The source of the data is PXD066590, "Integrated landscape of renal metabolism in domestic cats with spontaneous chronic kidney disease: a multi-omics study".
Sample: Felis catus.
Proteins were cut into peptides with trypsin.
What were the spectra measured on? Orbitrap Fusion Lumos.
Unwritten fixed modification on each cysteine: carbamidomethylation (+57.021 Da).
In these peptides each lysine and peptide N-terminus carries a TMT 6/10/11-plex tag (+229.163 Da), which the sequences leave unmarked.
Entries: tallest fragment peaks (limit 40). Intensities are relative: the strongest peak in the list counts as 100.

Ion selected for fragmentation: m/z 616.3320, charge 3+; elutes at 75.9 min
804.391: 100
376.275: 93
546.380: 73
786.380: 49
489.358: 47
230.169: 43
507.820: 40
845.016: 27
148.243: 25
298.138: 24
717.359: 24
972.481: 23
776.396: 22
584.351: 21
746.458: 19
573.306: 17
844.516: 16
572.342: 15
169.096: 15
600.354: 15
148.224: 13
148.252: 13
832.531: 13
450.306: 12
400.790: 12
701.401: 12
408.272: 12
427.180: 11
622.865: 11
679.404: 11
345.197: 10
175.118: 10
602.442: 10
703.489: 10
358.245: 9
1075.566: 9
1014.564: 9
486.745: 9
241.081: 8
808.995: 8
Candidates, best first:
1. DIDSGSPAEEAGLK | very strong, 99%
Mods: only the fixed ones
Calculated monoisotopic mass: 1845.9726 Da
Taxon: Felis catus
Order not fixed by the main ion series: I2-D3, S4-G5, P7-A8, E10-A11
Marked peaks: 169.096 is internal-PA, 230.169 is tag ion, 298.138 is internal-PAE, 345.197 is b1, 376.275 is y1, 427.180 is internal-PAEE, 489.358 is y2, 546.380 is y3, 573.306 is b3, 717.359 is b5, 746.458 is y5, 776.396 is a6, 786.380 is b6-H2O, 804.391 is b6, 972.481 is b8